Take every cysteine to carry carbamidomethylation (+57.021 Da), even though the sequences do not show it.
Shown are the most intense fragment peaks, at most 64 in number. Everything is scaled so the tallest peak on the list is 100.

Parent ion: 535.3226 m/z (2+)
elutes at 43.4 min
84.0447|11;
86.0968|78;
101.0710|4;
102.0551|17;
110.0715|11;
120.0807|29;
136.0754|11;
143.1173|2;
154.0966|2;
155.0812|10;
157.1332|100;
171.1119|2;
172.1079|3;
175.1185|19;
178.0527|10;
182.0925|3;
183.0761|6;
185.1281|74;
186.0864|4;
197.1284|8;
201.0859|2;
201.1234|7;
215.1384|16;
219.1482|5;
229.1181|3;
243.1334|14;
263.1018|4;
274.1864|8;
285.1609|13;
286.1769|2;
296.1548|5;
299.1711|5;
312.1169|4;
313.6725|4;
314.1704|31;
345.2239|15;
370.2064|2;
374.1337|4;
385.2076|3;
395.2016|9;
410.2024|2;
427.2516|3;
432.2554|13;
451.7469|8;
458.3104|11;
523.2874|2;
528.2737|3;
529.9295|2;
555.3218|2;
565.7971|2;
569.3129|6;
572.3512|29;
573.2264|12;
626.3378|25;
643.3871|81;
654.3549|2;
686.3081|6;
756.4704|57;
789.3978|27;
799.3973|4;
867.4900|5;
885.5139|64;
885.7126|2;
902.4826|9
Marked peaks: {"imm(E-H2O)": 84.0447, "imm(L/I)": 86.0968, "imm(E)": 102.0551, "int(AV-CO)": 143.1173, "a2": 157.1332, "int(AV)": 171.1119, "y1": 175.1185, "b2": 185.1281, "int(AN)": 186.0864, "int(LE-CO)": 215.1384, "int(LE)": 243.1334, "y2": 274.1864, "a3": 286.1769, "int(IAN)": 299.1711, "b3": 314.1704, "y3": 345.2239, "int(ANLA)": 370.2064, "b4": 427.2516, "y4": 458.3104, "y5-NH3": 555.3218, "y5": 572.3512, "y6": 643.3871, "y7": 756.4704, "y8": 885.5139}
Candidates:
1) ALEIANLAVR (99%)
PTMs: none; Chemical formula: C47H84N14O14; Calculated monoisotopic mass: 1068.6291 Da; Precursor mass error: +1.4 ppm; Explained intensity: 69%; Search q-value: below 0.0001; Taxon: Amycolatopsis mediterranei; Precursor neutral mass: 1068.631 Da; Stretches of unproven order: A1-L2
Apparently also in the isolation window: QAEFDILYGHGISR (3+, m/z 535.94): y4 432.2554, y5 569.3129, y6 626.3378, y7 789.3978, y8 902.4826

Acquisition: The sample originates from Amycolatopsis mediterranei S699. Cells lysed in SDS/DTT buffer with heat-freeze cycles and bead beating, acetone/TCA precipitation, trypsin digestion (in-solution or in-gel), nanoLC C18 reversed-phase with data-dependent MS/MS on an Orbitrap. Experimental condition: material: cells. Protease for the digest: trypsin. The instrument in this experiment was Q Exactive.